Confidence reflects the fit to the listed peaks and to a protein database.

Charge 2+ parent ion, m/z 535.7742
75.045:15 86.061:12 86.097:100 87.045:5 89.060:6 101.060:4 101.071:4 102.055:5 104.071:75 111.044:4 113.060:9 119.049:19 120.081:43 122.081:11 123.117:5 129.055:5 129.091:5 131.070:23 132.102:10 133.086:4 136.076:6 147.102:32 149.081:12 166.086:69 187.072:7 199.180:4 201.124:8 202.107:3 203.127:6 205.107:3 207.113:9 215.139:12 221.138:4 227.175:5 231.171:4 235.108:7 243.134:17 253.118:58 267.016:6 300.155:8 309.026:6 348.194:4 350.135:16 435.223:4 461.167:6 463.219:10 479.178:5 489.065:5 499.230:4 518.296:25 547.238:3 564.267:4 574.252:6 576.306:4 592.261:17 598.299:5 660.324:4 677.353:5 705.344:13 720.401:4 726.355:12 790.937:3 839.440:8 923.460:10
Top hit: IEYGEILSF
Confidence in the match: very strong, 99%
Modified residues: none
Elemental formula: C51H75N9O16
Calculated monoisotopic mass: 1069.5332 Da
Precursor mass error: +0.6 ppm
Matched intensity: 52%
Bonds covered: 6 of 8
Protein match: Schlafen family member 13 (SLFN13, Q68D06)
Protein positions: 198-206
Taxon: Homo sapiens
Order taken from the database: I1-E2, Y3-G4
Peak identities: [(86.10, "imm L/I"), (166.09, "y1"), (253.12, "y2"), (120.08, "imm F"), (243.13, "b2"), (592.26, "b5"), (350.14, "internal-EYG"), (705.34, "b6"), (215.14, "a2"), (463.22, "b4"), (300.16, "internal-GEI"), (201.12, "internal-LS"), (235.11, "y2-H2O"), (187.07, "internal-GE"), (136.08, "imm Y"), (574.25, "b5-H2O"), (227.18, "internal-IL"), (479.18, "internal-EYGE"), (677.35, "a6"), (102.06, "imm E"), (199.18, "internal-IL-CO"), (564.27, "a5"), (348.19, "y3-H2O"), (435.22, "a4")]

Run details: The sample derives from Homo sapiens. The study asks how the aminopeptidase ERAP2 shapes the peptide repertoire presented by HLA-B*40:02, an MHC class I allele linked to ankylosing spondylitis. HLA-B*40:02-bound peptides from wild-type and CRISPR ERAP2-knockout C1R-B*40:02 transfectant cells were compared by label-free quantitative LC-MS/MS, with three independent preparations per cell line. The sample: strain: HMy2.C1R transfected with HLA-B*40:02; material: B lymphoblastoid cells; extract: HLA class I-bound peptides (W6/32 immunoaffinity, acid elution). The workflow contained no protease digestion step. Spectra were acquired by HCD fragmentation; the instrument was Q Exactive.